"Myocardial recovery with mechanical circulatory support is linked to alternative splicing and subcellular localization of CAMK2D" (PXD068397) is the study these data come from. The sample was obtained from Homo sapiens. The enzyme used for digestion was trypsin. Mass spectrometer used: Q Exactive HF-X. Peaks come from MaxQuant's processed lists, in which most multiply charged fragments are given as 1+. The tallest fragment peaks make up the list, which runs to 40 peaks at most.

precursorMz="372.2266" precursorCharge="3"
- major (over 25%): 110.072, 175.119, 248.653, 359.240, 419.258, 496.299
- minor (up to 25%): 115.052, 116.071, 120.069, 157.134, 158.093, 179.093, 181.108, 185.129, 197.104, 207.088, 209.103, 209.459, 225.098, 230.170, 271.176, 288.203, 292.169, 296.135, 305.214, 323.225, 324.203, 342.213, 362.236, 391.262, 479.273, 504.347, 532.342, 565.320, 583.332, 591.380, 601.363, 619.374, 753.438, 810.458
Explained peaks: 175.119 (y1 +R), 288.203 (y2 +L), 359.240 (y3 +A), 496.299 (y4 +H), 248.653 (y4^2), 583.332 (y5 +S), 292.169 (y5^2), 753.438 (y7 +GL), 362.236 (b1 +[TMTpro]-G), 419.258 (b2 +G), 532.342 (b3 +L), 619.374 (b4 +S), 158.093 (y1-NH3), 271.176 (y2-NH3), 342.213 (y3-NH3), 479.273 (y4-NH3), 565.320 (y5-H2O), 601.363 (b4-H2O), 391.262 (a2), 504.347 (a3), 591.380 (a4), 157.134 (int(AL-CO)), 181.108 (int(HA-CO)), 185.129 (int(AL)), 197.104 (int(SH-CO)), 207.088 (int(SH-H2O)), 209.103 (int(HA)), 225.098 (int(SH)), 296.135 (int(SHA)), 110.072 (immonium H), 305.214 (tag ion)
Interpretation: [TMTpro]-GGLSHALR, probability 0.99
Modified residues: a TMTpro tag on the N-terminus
Precursor mass error: +0.0 ppm
Matched intensity: 92%
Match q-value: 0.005
Protein match: TBC1 domain family member 15 (TBC1D15, Q8TC07)
Protein positions: 345-352
Organism: Homo sapiens
Observed mass: 1113.658 Da
Stretches of unproven order: none